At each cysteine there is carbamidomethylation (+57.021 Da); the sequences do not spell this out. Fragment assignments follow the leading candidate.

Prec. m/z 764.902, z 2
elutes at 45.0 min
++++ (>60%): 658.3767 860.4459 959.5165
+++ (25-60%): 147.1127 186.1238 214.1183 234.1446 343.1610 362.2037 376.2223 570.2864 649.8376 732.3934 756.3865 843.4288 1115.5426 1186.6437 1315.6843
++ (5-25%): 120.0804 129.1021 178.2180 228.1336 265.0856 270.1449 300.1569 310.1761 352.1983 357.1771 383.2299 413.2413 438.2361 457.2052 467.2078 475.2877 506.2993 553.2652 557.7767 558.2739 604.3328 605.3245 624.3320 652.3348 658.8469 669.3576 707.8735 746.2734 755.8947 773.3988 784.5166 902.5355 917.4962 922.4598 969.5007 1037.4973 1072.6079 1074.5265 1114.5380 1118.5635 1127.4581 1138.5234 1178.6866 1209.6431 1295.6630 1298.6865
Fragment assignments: 129.1021 [y1-H2O] | 147.1127 [y1] | 186.1238 [a2] | 214.1183 [b2] | 228.1336 [internal NL] | 234.1446 [y2] | 343.1610 [b3] | 357.1771 [internal ENL] | 362.2037 [y3] | 457.2052 [b4] | 475.2877 [y4] | 553.2652 [b5-NH3] | 570.2864 [b5] | 604.3328 [y5] | 649.8376 [y11-NH3^2+] | 652.3348 [b6-NH3] | 669.3576 [b6] | 707.8735 [y12^2+] | 732.3934 [y6] | 755.8947 [prec-H2O^2+] | 756.3865 [prec-NH3^2+] | 843.4288 [y7-NH3] | 860.4459 [y7] | 959.5165 [y8] | 1037.4973 [b9-NH3] | 1072.6079 [y9] | 1186.6437 [y10] | 1295.6630 [b11] | 1315.6843 [y11]
Best match: NVENLVQQELQSK [99%]
PTMs: none
Elemental formula: C64H109N19O24
Backbone bonds with an ion: 12 of 12
Observed mass: 1527.789 Da

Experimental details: Sample conditions: run type: standard. Fragmentation by HCD. Origin: chemical peptide synthesis.